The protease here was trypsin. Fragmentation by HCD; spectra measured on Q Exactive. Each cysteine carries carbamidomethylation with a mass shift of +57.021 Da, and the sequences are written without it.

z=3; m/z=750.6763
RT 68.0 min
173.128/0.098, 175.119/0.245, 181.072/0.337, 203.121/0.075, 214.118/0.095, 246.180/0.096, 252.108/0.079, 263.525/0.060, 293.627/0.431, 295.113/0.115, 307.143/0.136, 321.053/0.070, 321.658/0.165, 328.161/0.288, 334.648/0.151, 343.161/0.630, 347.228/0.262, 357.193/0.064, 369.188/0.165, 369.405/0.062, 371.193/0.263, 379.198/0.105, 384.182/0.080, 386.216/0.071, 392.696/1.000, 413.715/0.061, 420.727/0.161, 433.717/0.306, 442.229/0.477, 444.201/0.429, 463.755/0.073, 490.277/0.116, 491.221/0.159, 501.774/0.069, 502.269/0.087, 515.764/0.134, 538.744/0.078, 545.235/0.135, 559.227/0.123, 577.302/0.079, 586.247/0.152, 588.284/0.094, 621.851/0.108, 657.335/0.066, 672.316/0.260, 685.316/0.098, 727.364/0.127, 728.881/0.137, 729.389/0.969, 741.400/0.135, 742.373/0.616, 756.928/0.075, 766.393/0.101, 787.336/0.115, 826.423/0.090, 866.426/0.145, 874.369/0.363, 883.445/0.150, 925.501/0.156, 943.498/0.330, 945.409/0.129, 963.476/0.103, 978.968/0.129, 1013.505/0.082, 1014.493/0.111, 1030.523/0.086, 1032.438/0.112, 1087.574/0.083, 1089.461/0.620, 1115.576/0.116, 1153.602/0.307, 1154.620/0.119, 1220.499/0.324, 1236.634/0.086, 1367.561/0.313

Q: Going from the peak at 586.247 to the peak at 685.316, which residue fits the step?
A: Gap 99.069: valine (V), residue mass 99.068.

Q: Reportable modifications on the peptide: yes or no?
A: Yes, it is modified: carbamylation on the N-terminus.

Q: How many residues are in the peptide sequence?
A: A total of 20 residues.

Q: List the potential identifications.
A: (+43.01)-HNPGHVVVFMGSASDIDHCK [85%]

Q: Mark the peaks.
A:
b7++	392.70
b6++	343.16
y10	1089.46
b8++	442.23
b5++	293.63
y3	444.20
y7	874.37
b1	181.07
y11	1220.50
y12	1367.56
b8-NH3++	433.72
y5	672.32
b5	586.25
b6-NH3++	334.65
b8	883.45
b8-NH3	866.43
y2	307.14
y10++	545.24
b9++	515.76
y8	945.41
y4	559.23
int. PGHVV	490.28
y6	787.34
b2	295.11
y9	1032.44
b6	685.32
b9	1030.52
b7-NH3++	384.18

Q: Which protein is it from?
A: PurE domain-containing protein (NEMVEDRAFT_v1g142804, A7T273), residues 260 to 279.